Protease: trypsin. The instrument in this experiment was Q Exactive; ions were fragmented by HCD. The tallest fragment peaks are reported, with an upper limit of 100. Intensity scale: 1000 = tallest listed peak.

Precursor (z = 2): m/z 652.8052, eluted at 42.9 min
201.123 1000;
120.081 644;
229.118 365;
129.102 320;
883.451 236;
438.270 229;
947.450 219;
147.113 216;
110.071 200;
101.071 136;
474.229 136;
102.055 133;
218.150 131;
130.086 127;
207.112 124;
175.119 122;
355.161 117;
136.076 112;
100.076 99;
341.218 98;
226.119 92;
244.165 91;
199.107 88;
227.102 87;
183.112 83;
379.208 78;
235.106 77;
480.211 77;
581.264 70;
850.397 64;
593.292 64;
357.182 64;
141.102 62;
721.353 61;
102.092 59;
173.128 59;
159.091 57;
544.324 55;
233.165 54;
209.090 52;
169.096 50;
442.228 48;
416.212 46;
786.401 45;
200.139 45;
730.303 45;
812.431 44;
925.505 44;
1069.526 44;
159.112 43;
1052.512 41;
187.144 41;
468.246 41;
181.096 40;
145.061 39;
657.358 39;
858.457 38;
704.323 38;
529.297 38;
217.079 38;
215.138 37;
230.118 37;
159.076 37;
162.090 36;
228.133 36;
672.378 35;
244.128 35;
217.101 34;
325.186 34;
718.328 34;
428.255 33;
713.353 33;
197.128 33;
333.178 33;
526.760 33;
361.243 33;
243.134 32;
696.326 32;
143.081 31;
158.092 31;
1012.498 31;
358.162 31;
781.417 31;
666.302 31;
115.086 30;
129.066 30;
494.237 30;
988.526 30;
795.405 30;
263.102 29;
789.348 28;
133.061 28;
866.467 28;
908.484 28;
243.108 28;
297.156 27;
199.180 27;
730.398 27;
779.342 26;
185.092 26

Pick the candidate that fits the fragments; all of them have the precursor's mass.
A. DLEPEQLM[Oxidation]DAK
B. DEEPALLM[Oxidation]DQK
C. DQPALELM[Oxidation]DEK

Option A: DLEPEQLM[Oxidation]DAK.

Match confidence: 99%
Assigned peaks: y1 (147.113) | y2 (218.150) | y3 (333.178) | y4 (480.211) | y5 (593.292) | y6 (721.353) | y7 (850.397) | y8 (947.450) | y8^2 (474.229) | b2 (229.118) | b3 (358.162) | y1-18 (129.102) | y1-17 (130.086) | y2-18 (200.139) | y4-64 (416.212) | y5-64 (529.297) | y6-64 (657.358) | y6-17 (704.323) | y7-64 (786.401) | y8-64 (883.451) | y8-64^2 (442.228) | y9-64 (1012.498) | a2 (201.123) | internal PEQ (355.161) | internal PEQL (468.246) | internal PEQLM[Oxidation]D (730.303) | imm(Q) (101.071) | imm(E) (102.055)